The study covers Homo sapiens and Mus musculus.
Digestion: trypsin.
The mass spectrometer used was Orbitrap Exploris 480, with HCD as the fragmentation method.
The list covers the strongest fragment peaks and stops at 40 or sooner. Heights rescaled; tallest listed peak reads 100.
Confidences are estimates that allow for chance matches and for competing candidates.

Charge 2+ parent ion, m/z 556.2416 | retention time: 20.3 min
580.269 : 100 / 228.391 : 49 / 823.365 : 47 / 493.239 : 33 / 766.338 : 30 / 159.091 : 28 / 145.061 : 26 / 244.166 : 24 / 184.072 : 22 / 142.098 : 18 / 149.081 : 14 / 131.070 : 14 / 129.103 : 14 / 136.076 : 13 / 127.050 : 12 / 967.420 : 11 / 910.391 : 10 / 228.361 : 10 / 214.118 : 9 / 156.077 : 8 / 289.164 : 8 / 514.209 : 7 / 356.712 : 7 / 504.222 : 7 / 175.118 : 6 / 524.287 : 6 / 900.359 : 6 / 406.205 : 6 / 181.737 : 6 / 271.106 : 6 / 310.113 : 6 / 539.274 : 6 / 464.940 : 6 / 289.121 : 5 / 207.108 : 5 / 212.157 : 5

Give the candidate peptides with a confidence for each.
GSGSGWSSSSGR 0.99

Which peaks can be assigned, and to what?
| m/z | ion |
|---|---|
| 127.050 | b2-H2O |
| 145.061 | b2 |
| 159.091 | immonium W |
| 175.118 | y1 |
| 184.072 | b3-H2O |
| 271.106 | b4-H2O |
| 406.205 | y4 |
| 493.239 | y5 |
| 514.209 | b6-H2O |
| 580.269 | y6 |
| 766.338 | y7 |
| 823.365 | y8 |
| 910.391 | y9 |
| 967.420 | y10 |